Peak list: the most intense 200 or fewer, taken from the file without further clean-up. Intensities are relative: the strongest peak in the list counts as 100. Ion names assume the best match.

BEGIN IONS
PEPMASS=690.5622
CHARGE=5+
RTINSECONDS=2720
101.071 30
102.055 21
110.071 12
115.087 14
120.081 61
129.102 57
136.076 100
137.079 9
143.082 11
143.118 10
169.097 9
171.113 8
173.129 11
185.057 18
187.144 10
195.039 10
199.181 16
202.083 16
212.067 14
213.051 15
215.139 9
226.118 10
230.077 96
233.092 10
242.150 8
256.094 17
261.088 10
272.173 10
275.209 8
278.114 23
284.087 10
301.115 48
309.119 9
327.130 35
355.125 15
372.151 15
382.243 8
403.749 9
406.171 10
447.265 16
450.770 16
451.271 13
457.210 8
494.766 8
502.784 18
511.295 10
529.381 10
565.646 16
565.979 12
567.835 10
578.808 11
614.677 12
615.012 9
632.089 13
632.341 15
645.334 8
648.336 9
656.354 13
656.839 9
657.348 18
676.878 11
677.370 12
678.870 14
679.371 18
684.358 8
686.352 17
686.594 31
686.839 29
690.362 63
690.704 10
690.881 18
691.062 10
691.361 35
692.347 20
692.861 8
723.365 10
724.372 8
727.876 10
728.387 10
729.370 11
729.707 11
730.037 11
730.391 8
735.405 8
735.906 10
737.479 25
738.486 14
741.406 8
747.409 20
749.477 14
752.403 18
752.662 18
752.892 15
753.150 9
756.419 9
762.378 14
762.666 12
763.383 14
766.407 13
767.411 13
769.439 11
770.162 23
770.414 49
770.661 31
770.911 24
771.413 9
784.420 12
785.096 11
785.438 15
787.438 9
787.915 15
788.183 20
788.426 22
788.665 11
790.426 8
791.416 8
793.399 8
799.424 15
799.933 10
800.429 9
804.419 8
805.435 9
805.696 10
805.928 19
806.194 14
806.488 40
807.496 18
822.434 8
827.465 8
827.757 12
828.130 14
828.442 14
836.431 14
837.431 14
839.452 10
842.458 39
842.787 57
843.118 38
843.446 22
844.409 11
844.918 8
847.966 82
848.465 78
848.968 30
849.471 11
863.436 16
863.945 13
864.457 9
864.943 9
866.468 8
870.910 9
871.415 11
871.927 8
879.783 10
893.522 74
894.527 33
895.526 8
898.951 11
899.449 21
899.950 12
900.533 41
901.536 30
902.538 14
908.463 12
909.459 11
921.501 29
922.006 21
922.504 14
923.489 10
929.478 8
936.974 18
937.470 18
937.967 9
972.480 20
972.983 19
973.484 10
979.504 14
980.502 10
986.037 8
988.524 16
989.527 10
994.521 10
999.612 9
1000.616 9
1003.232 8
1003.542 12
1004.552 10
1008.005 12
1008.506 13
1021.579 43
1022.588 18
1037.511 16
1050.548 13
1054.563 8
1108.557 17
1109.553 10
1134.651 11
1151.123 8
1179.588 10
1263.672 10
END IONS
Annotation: y(4) 529.38 | y(7) +GGY 806.49 | y(7)++ 403.75 | y(8) +S 893.52 | y(8)++ 447.27 | y(9) +Q 1021.58 | y(9)++ 511.30 | y(10)++ +L 567.84 | y(16)++ 847.97 | y(16)+++ 565.65 | y(17)++ +F 921.50 | b(2) +DN 230.08 | b(3) +A 301.12 | b(4) +A 372.15 | y(1)-H2O 129.10 | y(9)-NH3++ 502.78 | y(14)-NH3++ 747.41 | y(16)-NH3++ 839.45 | b(2)-H2O 212.07 | b(2)-NH3 213.05 | b(3)-NH3 284.09 | b(4)-NH3 355.13 | a(2) 202.08 | imm Q 101.07 | imm E 102.06 | imm F 120.08 | imm Y 136.08 | imm Y isotope 137.08 | y(16)+++ isotope 565.98 | y(7) isotope 807.50 | y(16)++ isotope 848.47 | y(16)++ 2nd isotope 848.97 | y(16)++ 3rd isotope 849.47 | y(8) isotope 894.53 | y(8) 2nd isotope 895.53 | y(17)++ isotope 922.01 | y(17)++ 2nd isotope 922.50 | y(9) isotope 1022.59
First choice: DNAAAGAFYRELAEKFPSSAFALQSGGYLLRK
Match probability: 90%
Modifications: none
Elemental formula: C157H238N42O46
Precursor mass error: +4.9 ppm
Bond coverage: 10 of 31
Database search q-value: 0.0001
Protein's organism: Akkermansia muciniphila
Probable co-eluting peptide: YNQLLRIEEELGNDAVYGGKIHIL (4+), giving b(2) 278.11 | y(3) 382.24 | b(3) 406.17 | b(5) 632.34 | y(8) 900.53

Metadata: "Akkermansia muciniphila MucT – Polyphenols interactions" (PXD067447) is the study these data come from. Source organism: Akkermansia muciniphila ATCC BAA-835. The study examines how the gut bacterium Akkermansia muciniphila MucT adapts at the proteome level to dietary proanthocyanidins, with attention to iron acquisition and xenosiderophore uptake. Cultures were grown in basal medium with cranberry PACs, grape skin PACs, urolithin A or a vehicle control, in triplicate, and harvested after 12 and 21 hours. Recorded for this sample: strain: MucT (ATCC BAA-835); material: cells; medium: basal medium; treatment: vehicle control; time: 12 h. Proteolytic enzyme: trypsin. Instrument: Orbitrap Exploris 480 (fragmentation by HCD).